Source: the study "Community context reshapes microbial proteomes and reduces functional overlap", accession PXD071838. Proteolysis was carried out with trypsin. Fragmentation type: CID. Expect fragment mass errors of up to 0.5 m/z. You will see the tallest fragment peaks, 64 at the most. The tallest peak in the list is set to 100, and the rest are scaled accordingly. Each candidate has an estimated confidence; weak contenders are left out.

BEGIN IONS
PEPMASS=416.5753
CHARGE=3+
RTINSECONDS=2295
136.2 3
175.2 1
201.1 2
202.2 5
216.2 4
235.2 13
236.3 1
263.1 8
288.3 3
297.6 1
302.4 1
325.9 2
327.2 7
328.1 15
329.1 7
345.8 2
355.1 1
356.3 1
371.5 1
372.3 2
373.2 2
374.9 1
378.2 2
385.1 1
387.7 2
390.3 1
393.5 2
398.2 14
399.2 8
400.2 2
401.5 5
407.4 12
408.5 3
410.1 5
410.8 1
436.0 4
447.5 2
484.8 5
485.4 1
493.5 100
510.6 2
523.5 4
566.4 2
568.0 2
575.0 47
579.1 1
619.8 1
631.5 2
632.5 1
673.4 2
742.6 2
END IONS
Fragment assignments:
288.3	y2 +LR
401.5	y3 +I
436.0	y7 2+
493.5	y8 2+ +D
575.0	y9 2+ +Y
263.1	b2 +VY
235.2	a2
136.2	imm(Y)
Peptide call: VYDKVNQILR
Probability: 99%
Mods: none
Calculated mass: 1246.7034 Da
Bond coverage: 5 of 9
Protein match: Alpha-1,4 glucan phosphorylase (SAMN02745229_03472, A0A1M6D8T3)
Residues: 84-93
Observed mass: 1246.704 Da
Order taken from the database: K4-Q7, L9-R10